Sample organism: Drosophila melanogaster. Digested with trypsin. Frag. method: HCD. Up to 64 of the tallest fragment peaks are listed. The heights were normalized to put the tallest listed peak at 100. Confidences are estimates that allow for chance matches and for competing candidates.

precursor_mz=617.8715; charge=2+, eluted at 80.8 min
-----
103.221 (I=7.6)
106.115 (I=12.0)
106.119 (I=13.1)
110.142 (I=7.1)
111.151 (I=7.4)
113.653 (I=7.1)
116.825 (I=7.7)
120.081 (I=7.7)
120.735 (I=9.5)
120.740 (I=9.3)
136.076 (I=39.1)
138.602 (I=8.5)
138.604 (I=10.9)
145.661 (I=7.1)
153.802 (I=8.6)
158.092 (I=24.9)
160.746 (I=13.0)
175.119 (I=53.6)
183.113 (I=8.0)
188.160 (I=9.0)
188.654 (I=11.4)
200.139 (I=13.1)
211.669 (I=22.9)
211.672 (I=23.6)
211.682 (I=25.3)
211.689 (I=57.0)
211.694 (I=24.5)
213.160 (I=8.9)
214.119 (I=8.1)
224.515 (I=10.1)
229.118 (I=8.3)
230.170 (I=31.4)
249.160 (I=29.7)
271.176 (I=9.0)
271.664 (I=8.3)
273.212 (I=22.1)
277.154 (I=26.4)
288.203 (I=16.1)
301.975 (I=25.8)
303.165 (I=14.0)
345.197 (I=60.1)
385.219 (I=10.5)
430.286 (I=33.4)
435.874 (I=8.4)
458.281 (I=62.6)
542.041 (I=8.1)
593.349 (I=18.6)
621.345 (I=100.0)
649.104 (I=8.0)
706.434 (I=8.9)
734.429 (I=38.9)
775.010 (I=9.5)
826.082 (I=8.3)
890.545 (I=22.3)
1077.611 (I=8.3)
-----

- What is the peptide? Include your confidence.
  1) (tmt)-DLYIVNLR | 0.98

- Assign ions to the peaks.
  m/z 175.119: y1
m/z 288.203: y2
m/z 890.545: y7
m/z 345.197: b1
m/z 458.281: b2
m/z 621.345: b3
m/z 734.429: b4
m/z 158.092: y1-NH3
m/z 271.176: y2-NH3
m/z 385.219: y3-NH3
m/z 430.286: a2
m/z 593.349: a3
m/z 706.434: a4
m/z 213.160: IV internal
m/z 214.119: VN internal
m/z 249.160: LY-CO internal
m/z 277.154: LY internal
m/z 136.076: imm. Y
m/z 230.170: intact tag

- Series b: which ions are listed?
  b1, b2, b3 and b4.

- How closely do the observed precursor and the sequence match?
  The deviation from the calculated m/z of 617.8715 is 0.0 ppm.

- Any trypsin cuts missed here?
  None present.

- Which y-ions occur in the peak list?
  y1, y2 and y7.